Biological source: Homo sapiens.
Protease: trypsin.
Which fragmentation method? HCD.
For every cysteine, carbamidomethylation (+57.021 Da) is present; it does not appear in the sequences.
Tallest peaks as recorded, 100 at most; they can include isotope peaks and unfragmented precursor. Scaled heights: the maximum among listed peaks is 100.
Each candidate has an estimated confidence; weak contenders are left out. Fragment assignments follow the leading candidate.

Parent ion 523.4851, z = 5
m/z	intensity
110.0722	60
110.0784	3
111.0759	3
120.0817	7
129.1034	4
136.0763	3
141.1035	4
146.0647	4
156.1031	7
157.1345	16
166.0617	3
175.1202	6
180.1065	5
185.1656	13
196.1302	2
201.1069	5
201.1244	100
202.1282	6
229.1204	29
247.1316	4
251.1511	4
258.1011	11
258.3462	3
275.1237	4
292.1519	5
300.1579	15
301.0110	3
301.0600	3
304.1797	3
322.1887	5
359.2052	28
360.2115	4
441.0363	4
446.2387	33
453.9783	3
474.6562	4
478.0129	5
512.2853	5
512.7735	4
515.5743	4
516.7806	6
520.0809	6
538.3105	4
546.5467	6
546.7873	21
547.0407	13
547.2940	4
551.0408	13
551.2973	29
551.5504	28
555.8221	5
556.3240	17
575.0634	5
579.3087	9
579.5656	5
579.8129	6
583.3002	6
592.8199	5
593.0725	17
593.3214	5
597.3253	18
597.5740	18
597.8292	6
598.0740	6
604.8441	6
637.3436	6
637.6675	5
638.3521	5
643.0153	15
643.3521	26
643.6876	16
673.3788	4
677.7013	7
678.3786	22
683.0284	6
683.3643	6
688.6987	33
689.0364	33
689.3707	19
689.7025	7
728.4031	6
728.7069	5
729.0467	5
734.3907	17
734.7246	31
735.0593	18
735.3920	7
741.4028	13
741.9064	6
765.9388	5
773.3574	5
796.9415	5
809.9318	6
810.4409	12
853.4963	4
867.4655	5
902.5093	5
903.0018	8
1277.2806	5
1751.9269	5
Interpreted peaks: 110.0722: imm. H; 111.0759: imm. H iso1; 120.0817: imm. F; 175.1202: y(1); 180.1065: y(3)++; 201.1244: a(2); 202.1282: a(2) iso1; 229.1204: b(2); 251.1511: internal-IH; 292.1519: y(5)++; 300.1579: b(3); 322.1887: internal-AIH; 359.2052: y(3); 360.2115: y(3) iso1; 446.2387: y(4); 520.0809: prec-NH3^5; 583.3002: y(5); 643.0153: y(15)+++; 643.3521: y(15)+++ iso1; 643.6876: y(15)+++ iso2; 677.7013: b(16)+++; 688.6987: y(16)+++; 689.0364: y(16)+++ iso1; 689.3707: y(16)+++ iso2; 689.7025: y(16)+++ iso3; 734.3907: y(17)+++; 734.7246: y(17)+++ iso1; 735.0593: y(17)+++ iso2; 735.3920: y(17)+++ iso3
Interpretation: DIAIHHPWIRRPFFPFHSPSR
Probability correct: 90%
Chemical formula: C125H177N37O26; Error: +8.6 ppm; Explained intensity: 51%; Backbone bonds with an ion: 9 of 20; Protein match: Alpha-crystallin B chain (CRYAB, P02511); Residues: 2-22; Measured neutral mass: 2612.389 Da